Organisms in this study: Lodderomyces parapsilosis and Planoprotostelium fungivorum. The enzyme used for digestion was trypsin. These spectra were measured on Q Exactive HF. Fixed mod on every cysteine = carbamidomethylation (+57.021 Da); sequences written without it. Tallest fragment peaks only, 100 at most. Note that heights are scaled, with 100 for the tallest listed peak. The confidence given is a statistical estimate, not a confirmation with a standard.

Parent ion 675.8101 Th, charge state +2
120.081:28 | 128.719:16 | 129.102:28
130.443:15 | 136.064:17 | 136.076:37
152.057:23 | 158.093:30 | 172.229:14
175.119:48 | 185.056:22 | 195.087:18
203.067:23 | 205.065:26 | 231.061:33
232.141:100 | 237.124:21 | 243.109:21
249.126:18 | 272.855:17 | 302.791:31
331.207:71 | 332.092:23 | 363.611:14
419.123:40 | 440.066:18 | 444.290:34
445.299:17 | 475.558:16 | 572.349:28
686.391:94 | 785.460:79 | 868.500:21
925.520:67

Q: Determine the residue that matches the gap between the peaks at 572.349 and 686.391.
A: With a residue mass of 114.043, asparagine (N) matches the gap of 114.042.

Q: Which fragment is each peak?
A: 175.119 is y1, 232.141 is y2, 331.207 is y3, 444.290 is y4, 572.349 is y5, 686.391 is y6, 785.460 is y7, 231.061 is b2, 419.123 is b4, 158.093 is y1-NH3, 868.500 is y8-CH4SO, 925.520 is y9-CH4SO, 203.067 is a2, 205.065 is int(GM[Oxidation]), 243.109 is int(NQ)

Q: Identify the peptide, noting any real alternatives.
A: DDMGM[Oxidation]VNQIVGR
Est. probability: 90%
Other contenders: DDM[Oxidation]GMVNQIVGR (confidence 10%)

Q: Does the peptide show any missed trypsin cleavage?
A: Zero missed sites.